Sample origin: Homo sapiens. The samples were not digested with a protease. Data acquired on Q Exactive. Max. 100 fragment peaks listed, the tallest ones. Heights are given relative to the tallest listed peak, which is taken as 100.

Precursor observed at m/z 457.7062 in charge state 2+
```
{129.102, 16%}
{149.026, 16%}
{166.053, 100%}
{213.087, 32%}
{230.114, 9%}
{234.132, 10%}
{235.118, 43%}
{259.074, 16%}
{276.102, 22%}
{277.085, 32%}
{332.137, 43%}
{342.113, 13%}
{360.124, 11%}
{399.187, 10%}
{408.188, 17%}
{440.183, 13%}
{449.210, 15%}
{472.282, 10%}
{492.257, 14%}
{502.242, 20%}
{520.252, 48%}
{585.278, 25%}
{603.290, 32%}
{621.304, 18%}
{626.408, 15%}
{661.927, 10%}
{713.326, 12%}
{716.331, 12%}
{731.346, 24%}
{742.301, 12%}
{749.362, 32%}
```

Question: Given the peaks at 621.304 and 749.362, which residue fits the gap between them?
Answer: The peaks are 128.058 apart, matching glutamine (Q) with residue mass 128.059.

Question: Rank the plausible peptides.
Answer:
* HPDVATQM[Oxidation] (98%)

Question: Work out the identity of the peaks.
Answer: 166.053 (y1); 213.087 (int PD); 230.114 (y2-CH4SO); 235.118 (b2); 276.102 (y2-H2O); 277.085 (y2-NH3); 332.137 (b3-H2O); 449.210 (b4); 492.257 (a5); 502.242 (b5-H2O); 520.252 (b5); 603.290 (b6-H2O); 621.304 (b6); 731.346 (b7-H2O); 749.362 (b7)

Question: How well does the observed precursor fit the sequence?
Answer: The deviation from the calculated m/z of 457.7055 is +1.6 ppm.